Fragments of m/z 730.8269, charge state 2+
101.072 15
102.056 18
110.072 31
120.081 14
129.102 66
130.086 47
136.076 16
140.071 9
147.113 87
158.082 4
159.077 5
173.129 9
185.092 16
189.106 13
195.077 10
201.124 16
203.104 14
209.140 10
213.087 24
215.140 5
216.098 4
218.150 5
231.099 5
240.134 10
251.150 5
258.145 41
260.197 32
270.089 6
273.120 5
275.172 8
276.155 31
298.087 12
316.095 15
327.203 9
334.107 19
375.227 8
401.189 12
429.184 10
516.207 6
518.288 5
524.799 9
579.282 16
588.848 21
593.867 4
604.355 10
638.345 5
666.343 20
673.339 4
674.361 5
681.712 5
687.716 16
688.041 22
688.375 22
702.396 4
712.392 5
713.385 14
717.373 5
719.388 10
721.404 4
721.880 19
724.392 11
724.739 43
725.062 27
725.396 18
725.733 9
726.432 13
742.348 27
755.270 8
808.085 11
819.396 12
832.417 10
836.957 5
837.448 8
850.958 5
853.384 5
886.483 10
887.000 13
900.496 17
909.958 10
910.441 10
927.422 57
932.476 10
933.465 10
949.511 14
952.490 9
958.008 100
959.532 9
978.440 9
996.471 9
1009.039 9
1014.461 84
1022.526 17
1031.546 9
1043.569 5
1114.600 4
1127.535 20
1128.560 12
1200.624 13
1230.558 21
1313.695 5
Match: ETCLSGQYCTDIK
ID confidence: very strong, 99%
Elemental formula: C60H97N15O23S2 | Precursor error: +4.7 ppm | Explained intensity: 42% | Bonds covered: 9 of 12 | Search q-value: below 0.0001 | Organism: Mus musculus | Measured neutral mass: 1459.639 Da | Residues whose order the peaks leave open: E1-T2, G6-Q7, C9-T10
Assigned peaks:
147.113  y(1) +K
260.197  y(2) +I
375.227  y(3) +D
579.282  y(5) +CT
742.348  y(6) +Y
927.422  y(8) +GQ
1014.461  y(9) +S
1127.535  y(10) +L
1230.558  y(11) +C
231.099  b(2) +ET
334.107  b(3) +C
129.102  y(1)-H2O
130.086  y(1)-NH3
853.384  y(7)-NH3
213.087  b(2)-H2O
316.095  b(3)-H2O
429.184  b(4)-H2O
516.207  b(5)-H2O
102.056  a(1)
203.104  a(2)
240.134  int(LSG-H2O)
258.145  int(LSG)
273.120  int(SGQ)
101.072  Q immonium
136.076  Y immonium

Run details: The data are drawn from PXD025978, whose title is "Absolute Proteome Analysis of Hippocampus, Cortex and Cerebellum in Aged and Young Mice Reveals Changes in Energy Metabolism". Taxon: Mus musculus. Sample details: strain: C57BL/10J; extract: SDS lysate, MED FASP LysC and trypsin digest. The digest was prepared with trypsin. Data were collected with HCD fragmentation on Q Exactive HF.